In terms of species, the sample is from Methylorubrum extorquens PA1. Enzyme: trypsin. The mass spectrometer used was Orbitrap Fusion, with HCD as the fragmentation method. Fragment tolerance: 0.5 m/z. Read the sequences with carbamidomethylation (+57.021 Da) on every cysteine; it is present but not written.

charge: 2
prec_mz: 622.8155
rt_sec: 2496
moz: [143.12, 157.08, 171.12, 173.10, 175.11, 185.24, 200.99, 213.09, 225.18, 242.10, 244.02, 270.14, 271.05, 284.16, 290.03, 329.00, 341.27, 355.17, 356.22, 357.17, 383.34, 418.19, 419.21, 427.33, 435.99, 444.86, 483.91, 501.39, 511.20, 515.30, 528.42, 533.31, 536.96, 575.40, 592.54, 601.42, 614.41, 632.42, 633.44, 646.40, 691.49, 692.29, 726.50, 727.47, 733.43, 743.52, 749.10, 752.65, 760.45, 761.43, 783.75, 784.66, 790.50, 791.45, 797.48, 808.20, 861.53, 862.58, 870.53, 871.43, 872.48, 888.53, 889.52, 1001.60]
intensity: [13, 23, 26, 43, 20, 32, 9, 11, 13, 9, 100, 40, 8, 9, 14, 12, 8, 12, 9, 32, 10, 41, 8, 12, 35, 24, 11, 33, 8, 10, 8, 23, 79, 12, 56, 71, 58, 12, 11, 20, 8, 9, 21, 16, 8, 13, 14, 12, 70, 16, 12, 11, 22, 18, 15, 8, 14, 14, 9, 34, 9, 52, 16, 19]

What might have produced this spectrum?
(carb)-EALQNLDKDR
Reliability: very likely
Also possible: n/a

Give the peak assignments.
mz,ion
175.11,y1
418.19,y3
533.31,y4
646.40,y5
760.45,y6
888.53,y7
444.86,y7²⁺
1001.60,y8
501.39,y8²⁺
536.96,y9²⁺
173.10,b1
244.02,b2
357.17,b3
157.08,y1-H2O
515.30,y4-H2O
870.53,y7-H2O
419.21,y3 13C
761.43,y6 13C
889.52,y7 13C

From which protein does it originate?
Glutamine synthetase (glnA, A0A1S1P5A7), residues 417 to 426.

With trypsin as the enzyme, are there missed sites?
The count is 1, after K8.